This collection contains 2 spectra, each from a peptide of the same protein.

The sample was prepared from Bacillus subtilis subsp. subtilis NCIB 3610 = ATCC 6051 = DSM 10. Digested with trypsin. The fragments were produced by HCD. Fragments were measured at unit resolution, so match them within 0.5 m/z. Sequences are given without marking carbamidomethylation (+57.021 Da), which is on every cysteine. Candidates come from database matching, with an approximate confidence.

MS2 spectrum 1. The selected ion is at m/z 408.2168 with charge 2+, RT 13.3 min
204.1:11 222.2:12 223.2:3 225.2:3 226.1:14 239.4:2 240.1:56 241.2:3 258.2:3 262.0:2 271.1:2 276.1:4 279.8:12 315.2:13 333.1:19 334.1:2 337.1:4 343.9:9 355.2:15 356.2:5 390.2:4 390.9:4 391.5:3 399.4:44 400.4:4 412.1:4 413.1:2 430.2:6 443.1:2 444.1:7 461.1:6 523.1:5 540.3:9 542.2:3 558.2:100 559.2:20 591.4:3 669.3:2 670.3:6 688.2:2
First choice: EKPQEGK (prob. 0.99)
What each peak is:
* 204.1 = y2
* 222.2 = y4-H2O++
* 240.1 = b2-H2O
* 258.2 = b2
* 279.8 = y5++
* 315.2 = y3-H2O
* 333.1 = y3
* 337.1 = b3-H2O
* 343.9 = y6++
* 355.2 = b3
* 356.2 = b3 M+1
* 399.4 = p-H2O++
* 444.1 = y4-NH3
* 461.1 = y4
* 540.3 = y5-H2O
* 558.2 = y5
* 559.2 = y5 M+1

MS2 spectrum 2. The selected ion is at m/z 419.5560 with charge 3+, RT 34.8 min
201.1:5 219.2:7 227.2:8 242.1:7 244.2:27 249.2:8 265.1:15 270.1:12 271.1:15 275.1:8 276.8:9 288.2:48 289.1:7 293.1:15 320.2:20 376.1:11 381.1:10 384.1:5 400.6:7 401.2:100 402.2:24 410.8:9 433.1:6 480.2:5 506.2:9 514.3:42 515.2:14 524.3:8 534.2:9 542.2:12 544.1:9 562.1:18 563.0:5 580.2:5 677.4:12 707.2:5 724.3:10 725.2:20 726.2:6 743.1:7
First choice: YEGTEYLILR (prob. 0.99)
What each peak is:
* 201.1 = y3++
* 265.1 = a2
* 271.1 = y2-NH3
* 275.1 = b2-H2O
* 288.2 = y2
* 293.1 = b2
* 384.1 = y3-NH3
* 401.2 = y3
* 402.2 = y3 M+1
* 433.1 = b4-H2O
* 514.3 = y4
* 515.2 = y4 M+1
* 542.2 = b9++
* 580.2 = b5
* 677.4 = y5
* 725.2 = b6-H2O
* 726.2 = b6-H2O M+1
* 743.1 = b6

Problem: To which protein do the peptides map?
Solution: Co-chaperonin GroES (groES, P28599).

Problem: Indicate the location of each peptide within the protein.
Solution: EKPQEGK (32-38), YEGTEYLILR (76-85).

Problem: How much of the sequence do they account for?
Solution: That is 17 of 94 residues, so 18%.